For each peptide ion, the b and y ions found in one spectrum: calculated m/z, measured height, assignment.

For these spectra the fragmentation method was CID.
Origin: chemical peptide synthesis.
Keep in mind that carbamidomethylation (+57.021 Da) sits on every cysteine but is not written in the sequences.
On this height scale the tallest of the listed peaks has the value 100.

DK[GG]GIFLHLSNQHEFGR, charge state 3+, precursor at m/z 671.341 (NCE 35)
323.159(5) y5 2+
358.172(9) b2
379.209(8) y3
415.194(3) b3
444.210(2) y7 2+
463.248(2) b7 2+
487.726(6) y8 2+
508.251(8) y4
519.790(2) b8 2+
528.278(8) b4
544.268(9) y9 2+
563.306(2) b9 2+
612.797(32) y10 2+
620.328(2) b10 2+
645.310(15) y5
684.357(2) b11 2+
742.873(40) y12 2+
752.886(5) b12 2+
773.369(5) y6
788.430(5) b6
799.415(12) y13 2+
817.408(6) b13 2+
827.926(100) y14 2+
887.412(3) y7
890.942(2) b14 2+
919.453(1) b15 2+
925.489(3) b7
974.444(10) y8
1038.573(2) b8
1087.528(6) y9
1224.587(1) y10

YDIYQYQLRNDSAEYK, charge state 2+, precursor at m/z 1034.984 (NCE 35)
310.176(11) y2
392.182(2) b3
439.219(3) y3
510.256(5) y4
548.275(1) y9 2+
555.245(3) b4
597.288(32) y5
683.304(5) b5
693.836(3) y11 2+
712.315(5) y6
736.844(2) b11 2+
757.865(5) y12 2+
780.360(3) b12 2+
815.878(3) b13 2+
826.358(6) y7
839.397(14) y13 2+
846.367(3) b6
880.400(7) b14 2+
895.939(100) y14 2+
953.453(7) y15 2+
961.931(11) b15 2+
974.425(7) b7
982.459(24) y8
1087.510(2) b8
1095.543(14) y9
1223.601(10) y10
1243.611(10) b9
1357.654(6) b10
1386.665(16) y11
1472.680(46) b11
1514.723(4) y12
1559.713(5) b12
1630.750(13) b13
1677.787(2) y13
1759.792(40) b14
1922.856(8) b15

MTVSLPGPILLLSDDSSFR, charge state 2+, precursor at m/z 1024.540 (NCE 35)
496.251(14) y4
532.280(5) b5
611.278(3) y5
726.305(4) y6
758.904(52) y14 2+
813.337(10) y7
815.446(9) y15 2+
858.962(5) y16 2+
896.491(1) b9
908.496(5) y17 2+
926.421(10) y8
1009.575(2) b10
1039.505(8) y9
1122.659(1) b11
1152.589(6) y10
1362.726(6) y12
1419.748(5) y13
1437.802(1) b14
1516.801(100) y14
1629.885(2) y15
1716.917(1) y16

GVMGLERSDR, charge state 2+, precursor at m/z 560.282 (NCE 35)
175.119(25) y1
290.146(3) y2
331.664(1) y5 2+
345.159(3) b4
377.178(6) y3
388.206(2) y6 2+
416.717(6) y7 2+
458.243(5) b5
482.237(18) y8 2+
531.772(5) y9 2+
533.279(14) y4
587.286(4) b6
662.322(2) y5
743.387(5) b7
830.419(2) b8
832.427(2) y7
945.446(100) b9
963.468(10) y8

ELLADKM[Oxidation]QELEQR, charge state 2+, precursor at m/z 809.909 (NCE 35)
243.134(12) b2
303.178(38) y2
356.218(12) b3
409.210(12) b7 2+
432.220(25) y3
539.271(50) y8 2+
542.282(25) b5
545.304(56) y4
596.785(31) y9 2+
632.304(38) y10 2+
674.347(25) y5
688.846(100) y11 2+
745.388(88) y12 2+
802.405(62) y6
945.471(12) b8
949.441(94) y7
1074.514(12) b9
1077.536(56) y8
1187.598(12) b10
1192.563(44) y9
1263.600(31) y10
1316.640(19) b11

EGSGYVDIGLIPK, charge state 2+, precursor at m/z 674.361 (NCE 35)
244.166(53) y2
274.103(2) b3
357.250(24) y3
470.334(7) y4
494.188(11) b5
509.303(2) y9 2+
527.355(48) y5
581.329(5) y11 2+
593.257(10) b6
609.840(2) y12 2+
640.439(23) y6
708.284(6) b7
755.466(95) y7
821.368(10) b8
854.535(100) y8
878.389(3) b9
991.473(20) b10
1017.598(15) y9
1074.619(11) y10
1104.557(55) b11
1161.651(5) y11

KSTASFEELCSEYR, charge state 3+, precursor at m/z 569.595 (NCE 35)
175.119(4) y1
277.632(4) y4 2+
317.182(1) b3
338.182(20) y2
357.647(32) y5 2+
376.185(5) b7 2+
388.219(4) b4
414.189(24) y6 2+
440.706(16) b8 2+
467.225(17) y3
475.251(11) b5
478.711(6) y7 2+
497.248(65) b9 2+
543.232(11) y8 2+
554.257(81) y4
577.263(21) b10 2+
616.766(9) y9 2+
620.779(12) b11 2+
622.320(15) b6
660.282(6) y10 2+
685.301(21) b12 2+
695.801(4) y11 2+
714.288(100) y5
746.325(3) y12 2+
751.362(11) b7
766.832(8) b13 2+
789.841(10) y13 2+
827.372(14) y6
880.405(42) b8
956.414(4) y7
993.489(15) b9
1153.519(2) b10